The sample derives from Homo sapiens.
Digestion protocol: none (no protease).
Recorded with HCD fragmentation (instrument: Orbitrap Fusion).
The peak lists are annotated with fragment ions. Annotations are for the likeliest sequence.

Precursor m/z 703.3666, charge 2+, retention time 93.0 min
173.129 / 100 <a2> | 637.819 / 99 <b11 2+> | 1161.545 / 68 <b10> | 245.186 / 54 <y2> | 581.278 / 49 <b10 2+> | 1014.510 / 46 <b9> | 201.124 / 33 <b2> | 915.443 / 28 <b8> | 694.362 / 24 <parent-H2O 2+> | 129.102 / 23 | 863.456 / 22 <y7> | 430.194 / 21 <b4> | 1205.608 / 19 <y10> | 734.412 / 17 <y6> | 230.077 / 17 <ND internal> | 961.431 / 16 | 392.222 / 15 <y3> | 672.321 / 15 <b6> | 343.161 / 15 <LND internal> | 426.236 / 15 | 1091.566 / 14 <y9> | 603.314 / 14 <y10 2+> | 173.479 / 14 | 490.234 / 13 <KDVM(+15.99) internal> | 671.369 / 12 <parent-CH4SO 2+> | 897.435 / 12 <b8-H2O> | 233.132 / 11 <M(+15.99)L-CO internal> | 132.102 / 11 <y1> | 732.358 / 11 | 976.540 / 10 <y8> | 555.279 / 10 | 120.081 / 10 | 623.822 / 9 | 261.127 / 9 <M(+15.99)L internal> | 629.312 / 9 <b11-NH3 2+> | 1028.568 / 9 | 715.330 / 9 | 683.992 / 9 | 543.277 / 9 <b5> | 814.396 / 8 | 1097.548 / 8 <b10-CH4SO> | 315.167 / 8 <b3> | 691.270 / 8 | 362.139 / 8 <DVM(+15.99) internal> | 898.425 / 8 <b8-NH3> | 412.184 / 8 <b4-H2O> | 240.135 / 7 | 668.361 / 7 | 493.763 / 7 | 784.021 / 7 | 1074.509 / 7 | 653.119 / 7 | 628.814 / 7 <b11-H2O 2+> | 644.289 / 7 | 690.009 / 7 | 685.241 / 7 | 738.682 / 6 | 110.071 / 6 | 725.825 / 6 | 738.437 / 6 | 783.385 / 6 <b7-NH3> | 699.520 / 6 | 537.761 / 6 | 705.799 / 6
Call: SLNDLEKDVM(+15.99)LL
Probability: 0.99
Other contenders: none
Modifications: oxidation on M10
Molecular formula: C60H104N14O22S
Theoretical neutral mass: 1404.7170 Da
Matched intensity: 76%
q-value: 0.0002
Protein match: SWI/SNF-related matrix-associated actin-dependent regulator of chromatin subfamily A member 4 (SMARCA4, P51532)
Taxon: Homo sapiens
Observed mass: 1404.719 Da
Stretches of unproven order: S1-L2, K7-D8